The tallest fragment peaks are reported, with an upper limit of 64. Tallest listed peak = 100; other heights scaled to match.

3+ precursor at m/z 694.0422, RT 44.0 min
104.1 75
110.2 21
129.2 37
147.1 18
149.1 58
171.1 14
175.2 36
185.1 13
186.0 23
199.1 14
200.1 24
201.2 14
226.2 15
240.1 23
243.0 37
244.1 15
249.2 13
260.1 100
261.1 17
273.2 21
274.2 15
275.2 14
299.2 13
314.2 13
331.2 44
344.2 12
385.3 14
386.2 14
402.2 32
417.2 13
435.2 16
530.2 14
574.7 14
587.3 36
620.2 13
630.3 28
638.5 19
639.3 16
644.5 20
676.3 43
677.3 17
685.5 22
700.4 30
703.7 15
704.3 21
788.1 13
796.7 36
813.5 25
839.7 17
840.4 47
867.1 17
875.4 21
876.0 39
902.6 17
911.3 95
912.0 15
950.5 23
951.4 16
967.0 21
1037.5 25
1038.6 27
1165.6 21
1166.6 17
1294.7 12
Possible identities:
#1 MQAASGQLQQSHLLK[+57.0215]QVR (moderate)
Measured neutral mass: 2079.105 Da
Annotated peaks: [(175.2, "y1"), (274.2, "y2"), (587.3, "y4"), (700.4, "y5"), (813.5, "y6"), (950.5, "y7"), (1037.5, "y8"), (1165.6, "y9"), (704.3, "y11^2+"), (796.7, "y13^2+"), (875.4, "y15^2+"), (911.3, "y16^2+"), (260.1, "b2"), (331.2, "b3"), (638.5, "y10-H2O^2+"), (243.0, "b2-NH3"), (314.2, "b3-NH3"), (402.2, "b4 or y3"), (840.4, "y14^2+ or b15^2+"), (104.1, "imm. M"), (110.2, "imm. H"), (951.4, "y7 M+1"), (1166.6, "y9 M+1")]

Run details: Taxon: Salmonella phage SPN3US. Recorded for this sample: material: cells; medium: M9CA medium with glucose. Proteolytic enzyme: trypsin. Acquisition instrument: Orbitrap Fusion Lumos. Expect fragment mass errors of up to 0.5 m/z.